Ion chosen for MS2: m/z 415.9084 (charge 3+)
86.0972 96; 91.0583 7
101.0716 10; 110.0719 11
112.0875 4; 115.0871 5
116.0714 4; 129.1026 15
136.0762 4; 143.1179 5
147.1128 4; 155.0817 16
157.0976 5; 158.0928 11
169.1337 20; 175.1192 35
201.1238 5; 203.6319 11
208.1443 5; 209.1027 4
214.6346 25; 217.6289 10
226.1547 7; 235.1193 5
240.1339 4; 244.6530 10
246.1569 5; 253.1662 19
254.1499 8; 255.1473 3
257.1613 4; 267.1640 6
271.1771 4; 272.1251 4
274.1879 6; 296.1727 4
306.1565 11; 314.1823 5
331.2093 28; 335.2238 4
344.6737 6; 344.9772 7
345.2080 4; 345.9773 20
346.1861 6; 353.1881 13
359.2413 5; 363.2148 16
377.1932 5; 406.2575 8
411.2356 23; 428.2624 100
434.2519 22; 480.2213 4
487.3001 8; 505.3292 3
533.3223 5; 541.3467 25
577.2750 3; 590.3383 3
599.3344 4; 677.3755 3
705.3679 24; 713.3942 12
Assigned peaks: 175.1192: y1 +R; 274.1879: y2 +V; 533.3223: y4 +MK; 267.1640: y4^2; 590.3383: y5 +G; 713.3942: b7; 158.0928: y1-17; 257.1613: y2-17; 86.0972: Imm-L/I; 112.0875: Imm-R-17
Sequence: TRIDVAGMKVR (90%)
Modifications: none | Chemical formula: C52H96N18O15S | Precursor error: +0.8 ppm | Backbone bonds with an ion: 4 of 10 | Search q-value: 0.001 | Observed mass: 1244.703 Da | Stretches of unproven order: T1-A6, M8-K9

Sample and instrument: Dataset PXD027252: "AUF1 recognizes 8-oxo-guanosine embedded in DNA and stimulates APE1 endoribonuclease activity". Derived from Homo sapiens. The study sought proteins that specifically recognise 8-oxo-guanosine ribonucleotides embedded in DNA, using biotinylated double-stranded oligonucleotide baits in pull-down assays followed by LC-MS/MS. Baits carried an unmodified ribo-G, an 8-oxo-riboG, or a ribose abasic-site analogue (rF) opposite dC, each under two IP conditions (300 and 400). The sample: treatment: bait: dsDNA with 8-oxo-riboG. Peptides were generated by digestion with trypsin. Note that the data were acquired on Q Exactive with HCD fragmentation.